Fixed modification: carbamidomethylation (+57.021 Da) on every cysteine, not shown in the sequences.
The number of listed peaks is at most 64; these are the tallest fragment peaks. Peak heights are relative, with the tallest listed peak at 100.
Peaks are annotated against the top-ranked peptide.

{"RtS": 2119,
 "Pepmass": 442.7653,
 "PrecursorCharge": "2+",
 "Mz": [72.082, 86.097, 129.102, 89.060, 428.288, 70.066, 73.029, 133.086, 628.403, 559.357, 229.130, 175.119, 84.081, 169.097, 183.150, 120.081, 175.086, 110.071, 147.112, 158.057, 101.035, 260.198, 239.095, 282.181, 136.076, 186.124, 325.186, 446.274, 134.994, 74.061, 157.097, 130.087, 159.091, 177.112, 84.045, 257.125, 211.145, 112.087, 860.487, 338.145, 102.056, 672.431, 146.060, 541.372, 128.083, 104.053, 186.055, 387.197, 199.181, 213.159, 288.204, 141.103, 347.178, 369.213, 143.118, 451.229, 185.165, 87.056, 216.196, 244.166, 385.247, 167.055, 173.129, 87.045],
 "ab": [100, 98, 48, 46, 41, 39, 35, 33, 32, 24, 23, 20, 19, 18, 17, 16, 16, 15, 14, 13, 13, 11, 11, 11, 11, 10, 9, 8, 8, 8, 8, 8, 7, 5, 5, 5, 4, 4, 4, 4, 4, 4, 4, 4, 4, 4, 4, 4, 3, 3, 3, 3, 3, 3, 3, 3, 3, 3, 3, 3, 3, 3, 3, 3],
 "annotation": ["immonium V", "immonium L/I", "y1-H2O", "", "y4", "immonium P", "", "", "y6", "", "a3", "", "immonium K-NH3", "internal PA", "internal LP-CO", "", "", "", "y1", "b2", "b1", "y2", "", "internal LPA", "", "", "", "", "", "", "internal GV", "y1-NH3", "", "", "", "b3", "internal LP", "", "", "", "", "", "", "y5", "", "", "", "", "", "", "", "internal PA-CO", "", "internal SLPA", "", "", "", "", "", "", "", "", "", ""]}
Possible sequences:
1. [+43.0058]-GGVSLPALK: 80%
Neutral mass: 883.516 Da

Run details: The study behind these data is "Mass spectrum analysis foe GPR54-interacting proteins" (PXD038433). Species sampled: Mus musculus. Recorded for this sample: strain: RAW264.7; material: macrophage cell line whole-cell lysate; time: 20 minutes; extract: anti-Gpr54 immunoprecipitation, on-bead tryptic digest. Proteolysis was carried out with trypsin. MS/MS on Q Exactive, fragmentation by HCD.